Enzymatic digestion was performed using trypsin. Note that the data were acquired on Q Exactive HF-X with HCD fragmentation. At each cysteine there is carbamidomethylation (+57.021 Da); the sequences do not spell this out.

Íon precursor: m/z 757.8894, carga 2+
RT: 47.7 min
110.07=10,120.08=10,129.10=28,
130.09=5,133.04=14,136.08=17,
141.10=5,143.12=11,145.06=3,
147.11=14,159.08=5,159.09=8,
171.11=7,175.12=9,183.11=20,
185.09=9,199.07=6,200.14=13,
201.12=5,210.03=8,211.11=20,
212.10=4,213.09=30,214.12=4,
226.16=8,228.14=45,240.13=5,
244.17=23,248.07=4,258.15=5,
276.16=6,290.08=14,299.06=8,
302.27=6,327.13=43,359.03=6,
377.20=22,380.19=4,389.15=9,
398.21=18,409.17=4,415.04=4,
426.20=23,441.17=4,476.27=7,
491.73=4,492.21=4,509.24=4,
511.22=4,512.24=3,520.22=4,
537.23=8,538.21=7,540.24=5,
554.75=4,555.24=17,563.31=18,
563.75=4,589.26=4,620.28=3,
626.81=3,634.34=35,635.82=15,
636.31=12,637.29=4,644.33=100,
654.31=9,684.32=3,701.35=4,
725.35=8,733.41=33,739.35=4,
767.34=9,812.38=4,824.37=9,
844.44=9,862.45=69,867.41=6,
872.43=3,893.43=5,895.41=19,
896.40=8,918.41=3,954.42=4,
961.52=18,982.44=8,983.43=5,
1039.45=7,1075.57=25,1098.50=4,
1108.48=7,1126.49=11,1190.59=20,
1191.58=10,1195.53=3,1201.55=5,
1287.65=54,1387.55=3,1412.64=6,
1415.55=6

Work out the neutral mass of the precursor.
Multiplying (m/z − 1.00728) by 2 gives a neutral mass of 1513.764 Da.

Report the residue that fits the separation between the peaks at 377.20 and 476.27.
Subtraction gives 99.07, which matches the residue mass of valine (V) (99.07).

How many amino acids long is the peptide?
It has 14 residues.

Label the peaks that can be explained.
147.11 y1 +K, 276.16 y2 +E, 377.20 y3 +T, 476.27 y4 +V, 634.34 y6 +AS, 733.41 y7 +V, 862.45 y8 +E, 961.52 y9 +V, 1075.57 y10 +N, 1190.59 y11 +D, 1287.65 y12 +P, 644.33 y12^2, 701.35 y13^2 +N, 228.14 b2 +IN, 129.10 y1-H2O, 130.09 y1-NH3, 258.15 y2-H2O, 844.44 y8-H2O, 635.82 y12-NH3^2, 211.11 b2-NH3, 537.23 b5-NH3, 200.14 a2, 143.12 int VA-CO, 159.08 int AS, 171.11 int VA, 183.11 int VT-H2O, 185.09 int PD-CO, 201.12 int VT, 212.10 int NP, 213.09 int PD, 214.12 int NV, 327.13 int NPD, 426.20 int PDNV, 441.17 int NPDN, 555.24 int PDNVE, 654.31 int PDNVEV

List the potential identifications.
INPDNVEVASVTEK
Estimated probability: 0.99
Runners-up: none found

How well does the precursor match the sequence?
Error in ppm: +1.2 (calculated m/z 757.8885).

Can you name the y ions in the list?
y1, y2, y3, y4, y6, y7, y8, y9, y10, y11, y12 and y13.